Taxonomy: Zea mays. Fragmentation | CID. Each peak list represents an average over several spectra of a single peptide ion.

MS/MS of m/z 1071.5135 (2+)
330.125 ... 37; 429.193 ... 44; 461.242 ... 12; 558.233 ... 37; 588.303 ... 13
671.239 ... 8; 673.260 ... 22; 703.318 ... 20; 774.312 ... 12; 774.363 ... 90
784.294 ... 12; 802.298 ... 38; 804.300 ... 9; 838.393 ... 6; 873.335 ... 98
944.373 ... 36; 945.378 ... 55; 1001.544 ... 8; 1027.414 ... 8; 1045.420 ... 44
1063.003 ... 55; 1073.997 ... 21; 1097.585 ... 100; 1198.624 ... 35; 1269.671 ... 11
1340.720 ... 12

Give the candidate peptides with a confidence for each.
[+42.0106]-ASEVEDEAATPLLAN[+0.9840]GAADVR
Confidence: confident
Alternatives: -

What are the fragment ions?
330.125: b3, 429.193: b4, 558.233: b5, 588.303: y6, 673.260: b6, 774.312: a7, 774.363: y8, 784.294: b7-H2O, 802.298: b7, 873.335: b8, 944.373: b9, 1027.414: b10-H2O, 1045.420: b10, 1097.585: y11, 1198.624: y12, 1269.671: y13

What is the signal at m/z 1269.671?
The peak at m/z 1269.671 is assigned to y13, which represents the last 13 residues (ATPLLANGAADVR), charge 1+.

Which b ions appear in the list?
b3, b4, b5, b6, b7, b8, b9 and b10.